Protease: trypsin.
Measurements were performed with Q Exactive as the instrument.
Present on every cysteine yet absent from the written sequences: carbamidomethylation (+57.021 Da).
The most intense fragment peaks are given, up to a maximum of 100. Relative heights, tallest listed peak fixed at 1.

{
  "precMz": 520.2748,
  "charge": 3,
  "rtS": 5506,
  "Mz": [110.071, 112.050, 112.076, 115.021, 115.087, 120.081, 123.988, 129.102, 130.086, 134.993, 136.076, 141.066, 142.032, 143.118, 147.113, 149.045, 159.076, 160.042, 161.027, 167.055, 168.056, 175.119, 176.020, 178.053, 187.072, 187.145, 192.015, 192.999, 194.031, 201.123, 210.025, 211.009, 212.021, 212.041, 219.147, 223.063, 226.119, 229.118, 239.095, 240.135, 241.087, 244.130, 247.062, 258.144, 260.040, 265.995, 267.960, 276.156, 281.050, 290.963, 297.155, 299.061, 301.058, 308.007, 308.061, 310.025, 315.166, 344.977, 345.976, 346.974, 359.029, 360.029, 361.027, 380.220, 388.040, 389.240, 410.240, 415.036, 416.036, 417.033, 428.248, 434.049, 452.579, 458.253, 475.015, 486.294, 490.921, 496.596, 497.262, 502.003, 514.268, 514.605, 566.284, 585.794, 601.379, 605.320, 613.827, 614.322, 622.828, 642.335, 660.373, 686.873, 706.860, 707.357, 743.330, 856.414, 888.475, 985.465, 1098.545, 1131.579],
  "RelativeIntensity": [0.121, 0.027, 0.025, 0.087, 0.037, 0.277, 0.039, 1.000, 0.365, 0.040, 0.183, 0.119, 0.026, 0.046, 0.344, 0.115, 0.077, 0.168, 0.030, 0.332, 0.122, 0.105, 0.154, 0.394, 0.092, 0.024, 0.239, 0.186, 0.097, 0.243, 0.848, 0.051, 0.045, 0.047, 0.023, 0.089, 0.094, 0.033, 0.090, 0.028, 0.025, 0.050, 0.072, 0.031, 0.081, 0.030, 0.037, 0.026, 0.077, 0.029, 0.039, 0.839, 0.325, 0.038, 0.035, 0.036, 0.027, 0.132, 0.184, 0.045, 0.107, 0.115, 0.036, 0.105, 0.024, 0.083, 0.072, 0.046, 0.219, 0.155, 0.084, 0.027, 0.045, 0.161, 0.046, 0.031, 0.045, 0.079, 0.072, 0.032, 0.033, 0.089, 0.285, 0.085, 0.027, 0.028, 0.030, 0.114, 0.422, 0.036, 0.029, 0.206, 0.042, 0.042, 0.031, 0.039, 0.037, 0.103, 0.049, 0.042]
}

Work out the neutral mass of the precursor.
1557.803 Da, found by subtracting 1.00728 from the m/z and multiplying the difference by 3.

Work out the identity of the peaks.
y1 = 147.11; y2 = 276.16; y3 = 389.24; y5 = 660.37; y6++ = 380.22; y7 = 888.48; y9 = 1131.58; y9++ = 566.28; y10++ = 622.83; y11++ = 686.87; y11+++ = 458.25; y12+++ = 496.60; b2 = 187.07; b3 = 315.17; b4 = 428.25; b10++ = 585.79; b11++ = 642.34; b12++ = 706.86; y1-H2O = 129.10; y1-NH3 = 130.09; y2-H2O = 258.14; y10-H2O++ = 613.83; y10-NH3++ = 614.32; b3-H2O = 297.16; b4-H2O = 410.24; a2 = 159.08; precursor-H2O+++ = 514.27; precursor-NH3+++ = 514.61; b12++ isotope = 707.36

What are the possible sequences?
ADKLNEEVRDLEK (secure, 99%)